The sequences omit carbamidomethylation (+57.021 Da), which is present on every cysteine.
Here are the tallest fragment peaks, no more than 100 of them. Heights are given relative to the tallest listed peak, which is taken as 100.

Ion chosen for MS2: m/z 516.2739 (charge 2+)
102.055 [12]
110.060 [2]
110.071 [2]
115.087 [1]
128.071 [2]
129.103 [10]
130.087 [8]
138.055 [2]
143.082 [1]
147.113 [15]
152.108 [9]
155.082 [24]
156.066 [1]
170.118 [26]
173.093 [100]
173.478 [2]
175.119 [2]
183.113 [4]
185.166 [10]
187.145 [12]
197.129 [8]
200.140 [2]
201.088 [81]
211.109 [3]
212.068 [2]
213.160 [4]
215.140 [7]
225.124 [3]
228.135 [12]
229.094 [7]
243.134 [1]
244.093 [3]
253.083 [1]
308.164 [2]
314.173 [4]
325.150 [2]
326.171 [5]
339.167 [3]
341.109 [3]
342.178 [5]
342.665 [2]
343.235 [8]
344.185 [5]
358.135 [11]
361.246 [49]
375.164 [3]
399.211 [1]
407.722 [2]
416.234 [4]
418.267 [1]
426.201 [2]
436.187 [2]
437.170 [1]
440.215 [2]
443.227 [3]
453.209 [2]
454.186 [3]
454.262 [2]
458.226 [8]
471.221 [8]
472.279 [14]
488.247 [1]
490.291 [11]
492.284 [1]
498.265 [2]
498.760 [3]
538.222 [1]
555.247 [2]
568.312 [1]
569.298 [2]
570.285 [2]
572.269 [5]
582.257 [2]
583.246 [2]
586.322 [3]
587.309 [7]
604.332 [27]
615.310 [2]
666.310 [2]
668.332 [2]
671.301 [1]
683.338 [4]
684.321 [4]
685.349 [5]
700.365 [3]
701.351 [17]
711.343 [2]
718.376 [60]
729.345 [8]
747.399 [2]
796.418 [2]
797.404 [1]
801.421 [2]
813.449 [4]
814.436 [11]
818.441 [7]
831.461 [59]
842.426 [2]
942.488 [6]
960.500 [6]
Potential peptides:
  AELNNEK[+86.0368]K | 90%
Theoretical neutral mass: 1030.5295 Da
Precursor mass error: +3.6 ppm
Share of listed intensity explained: 74%
Protein: AP-2 complex subunit beta (Ap2b1, Q9DBG3)
Protein's organism: Mus musculus
Peak assignments:
102.06 → imm. E
129.10 → y(1)-H2O
130.09 → y(1)-NH3
147.11 → y(1)
173.09 → a(2)
200.14 → int. LN-CO
201.09 → b(2)
215.14 → int. EL-CO
225.12 → int. EL-H2O
228.14 → int. LN
229.09 → int. NN
243.13 → int. EL
244.09 → int. NE
314.17 → b(3)
326.17 → int. EK[+86.0368]-H2O
342.18 → int. LNN
343.24 → y(2)-H2O
344.19 → int. EK[+86.0368]
358.14 → int. NNE
361.25 → y(2)
407.72 → y(6)-NH3^2
416.23 → y(6)^2
440.22 → int. NEK[+86.0368]-H2O
458.23 → int. NEK[+86.0368]
471.22 → int. ELNN
472.28 → y(3)-H2O
490.29 → y(3)
572.27 → int. NNEK[+86.0368]
586.32 → y(4)-H2O
587.31 → y(4)-NH3
604.33 → y(4)
671.30 → b(6)
700.37 → y(5)-H2O
701.35 → y(5)-NH3
718.38 → y(5)
813.45 → y(6)-H2O
814.44 → y(6)-NH3
831.46 → y(6)
942.49 → y(7)-H2O
960.50 → y(7)

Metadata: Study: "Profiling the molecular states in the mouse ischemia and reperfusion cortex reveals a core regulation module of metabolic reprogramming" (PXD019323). Sample species: Mus musculus. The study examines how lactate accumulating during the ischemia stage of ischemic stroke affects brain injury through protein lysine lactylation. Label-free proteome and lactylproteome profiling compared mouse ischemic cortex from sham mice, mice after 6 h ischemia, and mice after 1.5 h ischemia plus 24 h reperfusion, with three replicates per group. Peptides were produced with trypsin as the protease. MS2 spectra: HCD, acquired on Q Exactive Plus.